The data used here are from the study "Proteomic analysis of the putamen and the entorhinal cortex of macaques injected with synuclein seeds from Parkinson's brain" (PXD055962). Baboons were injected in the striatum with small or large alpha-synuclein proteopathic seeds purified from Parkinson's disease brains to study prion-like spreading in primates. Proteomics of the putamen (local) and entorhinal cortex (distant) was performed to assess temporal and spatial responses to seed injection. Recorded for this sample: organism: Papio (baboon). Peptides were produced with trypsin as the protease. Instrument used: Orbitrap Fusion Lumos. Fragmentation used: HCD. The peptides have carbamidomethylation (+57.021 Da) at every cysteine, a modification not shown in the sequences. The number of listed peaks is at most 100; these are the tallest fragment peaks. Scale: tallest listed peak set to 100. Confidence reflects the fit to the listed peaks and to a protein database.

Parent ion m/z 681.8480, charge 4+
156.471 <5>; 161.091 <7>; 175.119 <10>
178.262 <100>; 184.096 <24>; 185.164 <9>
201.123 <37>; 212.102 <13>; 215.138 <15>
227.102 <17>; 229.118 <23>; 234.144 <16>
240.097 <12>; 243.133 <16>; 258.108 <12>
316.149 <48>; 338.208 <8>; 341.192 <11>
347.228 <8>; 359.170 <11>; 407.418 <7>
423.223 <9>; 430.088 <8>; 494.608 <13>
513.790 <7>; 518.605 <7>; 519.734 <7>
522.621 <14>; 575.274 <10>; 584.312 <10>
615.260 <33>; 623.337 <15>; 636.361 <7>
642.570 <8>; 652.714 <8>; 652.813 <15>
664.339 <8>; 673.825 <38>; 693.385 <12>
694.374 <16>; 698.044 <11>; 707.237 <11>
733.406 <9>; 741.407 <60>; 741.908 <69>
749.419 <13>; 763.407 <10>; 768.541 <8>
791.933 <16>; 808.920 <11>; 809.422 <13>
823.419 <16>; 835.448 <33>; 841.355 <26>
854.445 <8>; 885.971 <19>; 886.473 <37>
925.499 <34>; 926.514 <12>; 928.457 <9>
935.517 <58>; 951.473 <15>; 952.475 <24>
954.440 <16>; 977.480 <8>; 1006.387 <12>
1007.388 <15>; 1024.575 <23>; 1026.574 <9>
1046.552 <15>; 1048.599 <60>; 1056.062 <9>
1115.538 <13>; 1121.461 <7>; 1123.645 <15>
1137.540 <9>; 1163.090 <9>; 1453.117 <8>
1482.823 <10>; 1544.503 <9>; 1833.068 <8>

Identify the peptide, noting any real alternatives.
1. VEEQEPELTSTPNFVVEVIKN[+0.9840]HGK (good, 95%)

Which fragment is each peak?
341.192 is y3; 584.312 is y5; 925.499 is y8; 1024.575 is y9; 1123.645 is y10; 741.407 is y13++; 494.608 is y13+++; 791.933 is y14++; 835.448 is y15++; 885.971 is y16++; 229.118 is b2; 615.260 is b5; 841.355 is b7; 954.440 is b8; 1046.552 is y19-H2O++; 201.123 is a2; 359.170 is internal PNF; 741.908 is y13++ isotope; 886.473 is y16++ isotope

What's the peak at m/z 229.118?
m/z 229.118 is assigned as b2, that is, the first 2 residues (VE), charge 1+.

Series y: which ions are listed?
y3, y5, y8, y9, y10, y13, y14, y15 and y16.

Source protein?
Complement component 1 Q subcomponent-binding protein, mitochondrial (C1QBP, A0A2I3MR67, Papio anubis), residues 156 to 179.

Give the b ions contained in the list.
b2, b5, b7 and b8.